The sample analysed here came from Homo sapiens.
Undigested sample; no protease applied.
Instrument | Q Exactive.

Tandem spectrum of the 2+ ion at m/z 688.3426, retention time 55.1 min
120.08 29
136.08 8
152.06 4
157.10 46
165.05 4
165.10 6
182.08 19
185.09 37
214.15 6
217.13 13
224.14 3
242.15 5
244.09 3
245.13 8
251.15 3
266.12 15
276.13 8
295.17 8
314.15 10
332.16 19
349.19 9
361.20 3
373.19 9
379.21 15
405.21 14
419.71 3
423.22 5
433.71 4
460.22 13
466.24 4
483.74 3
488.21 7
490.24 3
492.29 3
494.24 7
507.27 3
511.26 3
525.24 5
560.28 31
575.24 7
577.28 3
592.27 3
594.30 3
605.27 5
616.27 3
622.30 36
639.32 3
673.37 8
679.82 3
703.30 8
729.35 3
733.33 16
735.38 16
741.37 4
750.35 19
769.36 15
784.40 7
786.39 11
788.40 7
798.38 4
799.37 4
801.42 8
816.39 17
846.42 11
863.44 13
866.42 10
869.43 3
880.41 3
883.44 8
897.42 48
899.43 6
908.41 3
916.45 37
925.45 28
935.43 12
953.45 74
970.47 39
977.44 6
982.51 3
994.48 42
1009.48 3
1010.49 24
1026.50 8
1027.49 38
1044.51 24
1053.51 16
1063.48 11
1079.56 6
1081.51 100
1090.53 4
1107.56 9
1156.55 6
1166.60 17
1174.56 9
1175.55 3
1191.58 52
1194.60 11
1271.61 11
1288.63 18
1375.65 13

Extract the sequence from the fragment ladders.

The precursor sits at m/z 688.3426 with charge 2+, so the neutral mass is 1374.671 Da.

y ladder as read from the C-terminus, with water plus a proton (19.018) as the base:
y1 182.08: +163.06 = Y
y2 295.17: +113.09 = L/I
y3 423.22: +128.05 = Q
y4 560.28: +137.06 = H
y5 673.37: +113.09 = L/I
y6 801.42: +128.05 = Q
y7 916.45: +115.03 = D
y8 1044.51: +128.06 = Q
y9 1191.58: +147.07 = F
y10 1288.63: +97.05 = P
Delta mass, final y ion to intact peptide (MH+): 87.05 = S

b ladder, read from the N-terminal end, beginning with a proton (1.007):
b2 185.09: +184.08 = maybe P + S; order not shown
b3 332.16: +147.07 = F
b4 460.22: +128.06 = Q
b6 703.30: +243.08 = maybe D + Q, or E + N; order not shown
b7 816.39: +113.09 = L/I
b8 953.45: +137.06 = H
b9 1081.51: +128.06 = Q
b10 1194.60: +113.09 = L/I
Mass difference, last b ion to MH+ minus H2O: 163.07 = Y

The spectrum matches SPFQDQLHQLY, whose calculated mass is 1374.657 Da. The mass differences alone cannot distinguish L from I.

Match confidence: 99%
Identified fragments: imm Y at 136.08, a2 at 157.10, y1 at 182.08, b2 at 185.09, QL-CO internal at 214.15, PF-CO internal at 217.13, QL internal at 242.15, QD internal at 244.09, PF internal at 245.13, LH internal at 251.15, HQ internal at 266.12, FQ internal at 276.13, y2 at 295.17, b3-H2O at 314.15, b3 at 332.16, PFQ internal at 373.19, QLH internal at 379.21, y3-H2O at 405.21, y3 at 423.22, b4 at 460.22, PFQD internal at 488.21, DQLH internal at 494.24, QLHQ internal at 507.27, y4 at 560.28, PFQDQ internal at 616.27, y5 at 673.37, p-NH3++ at 679.82, b6 at 703.30, PFQDQL internal at 729.35, y6-NH3 at 784.40, a7 at 788.40, b7-H2O at 798.38, y6 at 801.42, b7 at 816.39, y7-NH3 at 899.43, y7 at 916.45, a8 at 925.45, b8-H2O at 935.43, b8 at 953.45, y8-H2O at 1026.50, y8-NH3 at 1027.49, y8 at 1044.51, a9 at 1053.51, b9 at 1081.51, a10 at 1166.60, y9-NH3 at 1174.56, y9 at 1191.58, b10 at 1194.60, y10-NH3 at 1271.61, y10 at 1288.63